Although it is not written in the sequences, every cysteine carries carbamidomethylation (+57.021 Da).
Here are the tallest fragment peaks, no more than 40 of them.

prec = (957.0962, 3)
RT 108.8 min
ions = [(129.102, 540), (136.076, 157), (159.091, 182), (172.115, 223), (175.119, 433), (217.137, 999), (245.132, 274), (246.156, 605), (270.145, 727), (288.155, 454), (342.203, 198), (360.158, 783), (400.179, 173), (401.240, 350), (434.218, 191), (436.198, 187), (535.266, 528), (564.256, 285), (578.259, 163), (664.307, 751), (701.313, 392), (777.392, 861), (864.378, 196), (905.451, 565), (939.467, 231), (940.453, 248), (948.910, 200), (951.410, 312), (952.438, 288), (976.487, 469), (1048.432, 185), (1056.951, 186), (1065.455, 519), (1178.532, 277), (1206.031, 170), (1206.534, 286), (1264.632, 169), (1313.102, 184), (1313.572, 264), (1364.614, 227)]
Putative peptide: MIDVNALTDKECDWLNSYHQTCR
Conf.: near certain, 99%
Could also be: none
PTMs: only the fixed ones
Elemental formula: C120H185N35O41S3
Calculated mass: 2868.2629 Da
Precursor error: +1.3 ppm
Explained intensity: 43%
Bonds covered: 14 of 22
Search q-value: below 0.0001
Protein match: Xaa-Pro aminopeptidase 1 (Xpnpep1, Q6P1B1)
Location: 571-593
Protein's organism: Mus musculus
Measured neutral mass: 2868.267 Da
Residues the ladder does not order: M1-I2, N5-L7, T8-D9, K10-D13, T21-C22
Labelled peaks: 136.076 imm(Y); 159.091 imm(W); 175.119 y1; 217.137 a2; 245.132 b2; 360.158 b3; 436.198 y3; 564.256 y4; 701.313 y5; 864.378 y6; 948.910 y14^2; 951.410 y7; 1048.432 y8-NH3; 1056.951 y16^2; 1065.455 y8; 1178.532 y9; 1206.031 y19^2; 1206.534 y19^2 13C; 1364.614 y10

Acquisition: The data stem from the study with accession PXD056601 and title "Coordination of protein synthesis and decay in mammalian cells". Species: Mus musculus. Digestion protease: trypsin. Run on Orbitrap Exploris 480, fragmented with HCD.